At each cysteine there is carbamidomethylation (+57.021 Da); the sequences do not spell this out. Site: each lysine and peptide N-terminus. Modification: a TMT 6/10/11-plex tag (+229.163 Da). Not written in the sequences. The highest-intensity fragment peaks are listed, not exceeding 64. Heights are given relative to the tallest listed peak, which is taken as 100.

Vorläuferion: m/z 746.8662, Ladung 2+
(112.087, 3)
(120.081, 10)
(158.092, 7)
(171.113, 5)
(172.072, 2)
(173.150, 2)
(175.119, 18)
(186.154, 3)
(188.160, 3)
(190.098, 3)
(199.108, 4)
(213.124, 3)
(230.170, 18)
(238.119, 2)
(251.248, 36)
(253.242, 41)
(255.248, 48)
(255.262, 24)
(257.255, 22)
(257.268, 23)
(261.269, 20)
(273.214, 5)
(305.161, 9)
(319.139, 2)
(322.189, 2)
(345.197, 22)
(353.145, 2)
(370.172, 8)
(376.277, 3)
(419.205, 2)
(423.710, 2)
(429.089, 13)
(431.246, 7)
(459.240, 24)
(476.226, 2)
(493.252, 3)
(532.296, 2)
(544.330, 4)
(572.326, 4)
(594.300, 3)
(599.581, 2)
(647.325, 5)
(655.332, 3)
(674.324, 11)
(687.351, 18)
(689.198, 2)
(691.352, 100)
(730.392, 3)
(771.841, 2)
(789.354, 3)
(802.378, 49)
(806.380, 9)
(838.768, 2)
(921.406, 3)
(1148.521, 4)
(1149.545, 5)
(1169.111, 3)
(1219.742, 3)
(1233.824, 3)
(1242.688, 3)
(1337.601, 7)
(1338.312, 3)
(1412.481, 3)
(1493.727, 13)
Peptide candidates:
1) DNIDDPTGNFR	high, 99%
Mods: only the fixed ones
Formula: C60[13C]4H98N17[15N]O23
Theoretical neutral mass: 1491.7157 Da
Precursor error: +1.5 ppm
Explained intensity: 52%
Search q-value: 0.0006
Protein match: Lectin, mannose-binding 2 (A0A3Q2GC96)
Protein positions: 281-291
Protein's organism: Cyprinodon variegatus
Order taken from the database: G8-N9
Peak identities: 175.119 is y1 +R; 322.189 is y2 +F; 493.252 is y4 +GN; 594.300 is y5 +T; 691.352 is y6 +P; 806.380 is y7 +D; 921.406 is y8 +D; 345.197 is b1 +D; 459.240 is b2 +N; 572.326 is b3 +I; 687.351 is b4 +D; 802.378 is b5 +D; 158.092 is y1-NH3; 305.161 is y2-NH3; 419.205 is y3-NH3; 476.226 is y4-NH3; 674.324 is y6-NH3; 789.354 is y7-NH3; 431.246 is a2; 544.330 is a3; 171.113 is internal PT-CO; 172.072 is internal GN; 199.108 is internal PT; 319.139 is internal GNF; 370.172 is internal PTGN; 112.087 is imm(R-NH3); 120.081 is imm(F); 230.170 is cleaved tag

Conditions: Species sampled: Cyprinodon variegatus. Conditions of this sample: run type: fraction series; material: liver; sex: male; TMT mix: 5 ethinyl estradiol 100 ng/L pools and 5 solvent control (DMSO) pools; time: 7 days exposure. Peptides were generated by digestion with trypsin. Mass spectrometer used: LTQ Orbitrap Elite.